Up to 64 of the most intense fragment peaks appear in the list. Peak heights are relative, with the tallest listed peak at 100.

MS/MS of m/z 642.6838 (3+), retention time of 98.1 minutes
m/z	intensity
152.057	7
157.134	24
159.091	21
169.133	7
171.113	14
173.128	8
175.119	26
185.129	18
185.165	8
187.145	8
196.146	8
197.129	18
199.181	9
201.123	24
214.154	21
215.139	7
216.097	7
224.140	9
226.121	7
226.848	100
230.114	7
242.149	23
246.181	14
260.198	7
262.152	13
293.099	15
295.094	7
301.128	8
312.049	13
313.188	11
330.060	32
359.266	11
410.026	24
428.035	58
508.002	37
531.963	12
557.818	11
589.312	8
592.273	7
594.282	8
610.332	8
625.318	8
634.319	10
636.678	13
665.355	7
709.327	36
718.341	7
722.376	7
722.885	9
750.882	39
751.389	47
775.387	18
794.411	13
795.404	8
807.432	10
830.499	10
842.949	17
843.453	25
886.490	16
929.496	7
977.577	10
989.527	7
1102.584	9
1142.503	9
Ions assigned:
214.154	a2
224.140	b2-18
242.149	b2
246.181	y2
313.188	b3
359.266	y3
557.818	y10^2+
636.678	precursor-18^3+
665.355	b7-18
722.376	y13^2+
750.882	y14^2+
751.389	y14^2+ isotope
775.387	b15-18^2+
794.411	b8-18
807.432	y15^2+
830.499	y8
842.949	y16^2+
843.453	y16^2+ isotope
977.577	y9
Peptide call: QLAIGAEEHFTGVVDLVK - almost certain
Chemical formula: C87H140N22O27
Monoisotopic mass: 1925.0258 Da
Explained intensity: 31%
Cleavages seen: 9 of 17
Cleavage: one end was not made by the enzyme
Residues whose order the peaks leave open: Q1-L2, A6-E8, T11-D15, V17-K18

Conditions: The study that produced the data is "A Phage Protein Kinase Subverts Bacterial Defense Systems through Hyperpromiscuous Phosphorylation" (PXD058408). The biological source of the sample is Escherichia coli. Enzyme used for proteolysis: trypsin. MS2 fragmentation method: HCD.